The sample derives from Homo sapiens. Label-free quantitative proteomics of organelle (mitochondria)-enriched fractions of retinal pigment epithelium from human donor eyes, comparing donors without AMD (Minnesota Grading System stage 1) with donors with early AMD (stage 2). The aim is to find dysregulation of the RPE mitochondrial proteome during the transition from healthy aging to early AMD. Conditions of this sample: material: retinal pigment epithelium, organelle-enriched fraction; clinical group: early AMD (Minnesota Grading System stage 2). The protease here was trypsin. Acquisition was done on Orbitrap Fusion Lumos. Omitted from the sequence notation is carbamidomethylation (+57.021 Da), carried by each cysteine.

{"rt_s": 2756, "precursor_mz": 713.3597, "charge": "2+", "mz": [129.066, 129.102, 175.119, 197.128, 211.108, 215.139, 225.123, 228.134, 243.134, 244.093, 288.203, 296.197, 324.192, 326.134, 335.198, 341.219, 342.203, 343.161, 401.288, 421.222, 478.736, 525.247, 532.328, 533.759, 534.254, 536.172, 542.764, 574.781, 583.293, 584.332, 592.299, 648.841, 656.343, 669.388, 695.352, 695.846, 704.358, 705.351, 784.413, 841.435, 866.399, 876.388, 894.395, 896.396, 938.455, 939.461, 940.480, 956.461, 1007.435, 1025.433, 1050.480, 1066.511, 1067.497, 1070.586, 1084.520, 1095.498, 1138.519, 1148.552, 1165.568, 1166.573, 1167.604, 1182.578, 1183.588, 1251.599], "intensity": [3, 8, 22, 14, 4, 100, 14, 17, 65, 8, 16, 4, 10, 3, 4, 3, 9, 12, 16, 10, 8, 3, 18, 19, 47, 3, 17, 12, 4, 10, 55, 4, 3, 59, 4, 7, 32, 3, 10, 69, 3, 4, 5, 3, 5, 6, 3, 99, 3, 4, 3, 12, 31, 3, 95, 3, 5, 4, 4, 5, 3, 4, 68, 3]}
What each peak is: 175.119 is y1 | 215.139 is a2 | 225.123 is b2-18 | 228.134 is internal-VQ | 243.134 is b2 | 244.093 is internal-QD | 288.203 is y2 | 324.192 is b3-18 | 341.219 is internal-IVQ | 342.203 is b3 | 343.161 is internal-VQD | 401.288 is y3 | 421.222 is y7^2 | 478.736 is y8^2 | 532.328 is y4 | 533.759 is y9-18^2 | 534.254 is y9-17^2 | 542.764 is y9^2 | 583.293 is y10-18^2 | 592.299 is y10^2 | 648.841 is y11^2 | 669.388 is y5 | 704.358 is precursor-18^2 | 784.413 is y6 | 841.435 is y7 | 866.399 is a8 | 876.388 is b8-18 | 894.395 is b8 | 938.455 is y8-18 | 956.461 is y8 | 1007.435 is b9-18 | 1025.433 is b9 | 1066.511 is y9-18 | 1067.497 is y9-17 | 1084.520 is y9 | 1138.519 is b10 | 1165.568 is y10-18 | 1166.573 is y10-17 | 1183.588 is y10 | 1251.599 is b11
Suggested sequence: EIVQDGDHMIIR - 99%
Formula: C60H100N18O20S
Monoisotopic mass: 1424.7082 Da
Error: -2.3 ppm
Protein's organism: Homo sapiens
Neutral mass: 1424.705 Da
Residues the ladder does not order: none